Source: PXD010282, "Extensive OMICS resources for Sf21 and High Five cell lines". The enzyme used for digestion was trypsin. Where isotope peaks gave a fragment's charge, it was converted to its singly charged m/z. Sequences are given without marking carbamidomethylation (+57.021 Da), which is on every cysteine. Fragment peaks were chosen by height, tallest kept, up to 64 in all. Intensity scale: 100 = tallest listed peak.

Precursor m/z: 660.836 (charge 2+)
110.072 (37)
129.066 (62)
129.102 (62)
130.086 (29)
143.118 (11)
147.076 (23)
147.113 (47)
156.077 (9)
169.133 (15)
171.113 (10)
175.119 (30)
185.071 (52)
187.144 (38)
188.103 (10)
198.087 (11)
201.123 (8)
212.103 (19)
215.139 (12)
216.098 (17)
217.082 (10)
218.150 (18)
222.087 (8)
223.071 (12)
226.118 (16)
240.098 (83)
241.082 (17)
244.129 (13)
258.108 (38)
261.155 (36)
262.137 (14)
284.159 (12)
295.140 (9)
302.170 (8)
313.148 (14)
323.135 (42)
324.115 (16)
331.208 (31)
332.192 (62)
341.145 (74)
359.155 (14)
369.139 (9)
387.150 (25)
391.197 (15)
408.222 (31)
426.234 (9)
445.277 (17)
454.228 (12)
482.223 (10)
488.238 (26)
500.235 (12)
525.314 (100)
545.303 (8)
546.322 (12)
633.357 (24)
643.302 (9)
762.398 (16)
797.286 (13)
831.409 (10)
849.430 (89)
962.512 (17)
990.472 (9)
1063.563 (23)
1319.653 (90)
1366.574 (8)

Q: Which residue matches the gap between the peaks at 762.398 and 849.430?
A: Peak-to-peak difference 87.032; matches serine (S), residue mass 87.032.

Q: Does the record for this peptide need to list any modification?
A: None to report.

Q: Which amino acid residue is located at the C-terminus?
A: Lysine, written K.

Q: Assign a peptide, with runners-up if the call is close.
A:
1. EQTISESTIANK | 0.99

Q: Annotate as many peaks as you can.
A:
129.102 → y1-H2O
130.086 → y1-NH3
147.113 → y1
240.098 → b2-H2O
241.082 → b2-NH3
244.129 → y2-NH3
258.108 → b2
261.155 → y2
284.159 → internal TIS-H2O
302.170 → internal TIS
332.192 → y3
341.145 → b3-H2O
359.155 → b3
445.277 → y4
454.228 → b4-H2O
546.322 → y5
633.357 → y6
762.398 → y7
849.430 → y8
962.512 → y9
1063.563 → y10

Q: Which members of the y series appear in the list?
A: y1, y2, y3, y4, y5, y6, y7, y8, y9 and y10.